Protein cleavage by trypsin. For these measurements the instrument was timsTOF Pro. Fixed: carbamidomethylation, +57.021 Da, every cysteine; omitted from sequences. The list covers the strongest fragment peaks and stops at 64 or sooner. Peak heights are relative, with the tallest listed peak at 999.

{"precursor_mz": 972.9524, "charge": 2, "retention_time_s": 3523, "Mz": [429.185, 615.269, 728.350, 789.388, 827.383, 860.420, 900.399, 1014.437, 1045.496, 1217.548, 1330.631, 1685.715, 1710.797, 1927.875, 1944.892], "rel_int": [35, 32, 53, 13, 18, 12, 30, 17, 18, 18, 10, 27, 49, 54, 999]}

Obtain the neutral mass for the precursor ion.
Applying (m/z − 1.00728) × 2 yields 1943.890 Da.

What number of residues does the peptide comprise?
Number of residues: 17.

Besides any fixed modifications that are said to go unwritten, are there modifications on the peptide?
No modification to report.

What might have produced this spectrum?
YAGHWLGDNAANWNDIK
Certainty: 0.99

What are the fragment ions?
1944.89 [prec] | 728.35 [b6] | 1710.80 [y15] | 429.19 [b4] | 615.27 [b5] | 900.40 [b8] | 1685.72 [b15] | 1045.50 [y9] | 827.38 [y14²⁺] | 1217.55 [y11] | 1014.44 [b9] | 789.39 [y6] | 860.42 [y7] | 1330.63 [y12]

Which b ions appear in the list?
b4, b5, b6, b8, b9 and b15.

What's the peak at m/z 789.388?
The peak at m/z 789.388 is assigned to y6, which represents the last 6 residues (NWNDIK), charge 1+.